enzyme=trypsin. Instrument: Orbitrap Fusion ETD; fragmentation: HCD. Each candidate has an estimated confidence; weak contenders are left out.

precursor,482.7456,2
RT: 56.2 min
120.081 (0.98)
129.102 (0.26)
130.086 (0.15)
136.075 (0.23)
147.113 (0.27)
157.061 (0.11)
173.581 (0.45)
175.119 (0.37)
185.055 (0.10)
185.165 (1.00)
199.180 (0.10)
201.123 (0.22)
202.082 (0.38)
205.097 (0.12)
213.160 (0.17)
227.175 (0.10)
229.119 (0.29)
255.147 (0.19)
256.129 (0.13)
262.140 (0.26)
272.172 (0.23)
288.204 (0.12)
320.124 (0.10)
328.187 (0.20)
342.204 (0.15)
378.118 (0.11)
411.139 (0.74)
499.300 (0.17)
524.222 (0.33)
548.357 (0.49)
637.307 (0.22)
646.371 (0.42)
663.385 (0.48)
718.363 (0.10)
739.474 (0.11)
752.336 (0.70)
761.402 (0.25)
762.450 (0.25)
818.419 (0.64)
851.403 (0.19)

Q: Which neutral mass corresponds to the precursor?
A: The value is 963.477 Da, the product of (m/z − 1.00728) and 2.

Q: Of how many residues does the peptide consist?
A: Number of residues: 8.

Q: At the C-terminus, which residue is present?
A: Lysine, symbol K.

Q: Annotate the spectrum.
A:
y1 +K: 147.113
y2 +D: 262.140
y3 +C(+45.99): 411.139
y4 +I: 524.222
y5 +I: 637.307
y6 +D: 752.336
y7 +V: 851.403
b2 +LV: 213.160
b3 +D: 328.187
y1-H2O: 129.102
y1-NH3: 130.086
a2: 185.165
internal DII: 342.204
internal IC(+45.99)D: 378.118

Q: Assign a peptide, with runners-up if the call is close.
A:
#1 LVDIIC(+45.99)DK: almost certain

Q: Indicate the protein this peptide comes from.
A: Ras-related protein Rab-3C (Rab3c, P62823), residues 187 to 194 (not unique: other genes encoding it, 1).

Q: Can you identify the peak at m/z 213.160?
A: The ion b2 gives the peak at m/z 213.160; it corresponds to the first 2 residues (LV), charge 1+.

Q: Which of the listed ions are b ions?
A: b2 and b3.

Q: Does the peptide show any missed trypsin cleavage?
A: Missed cleavages: none.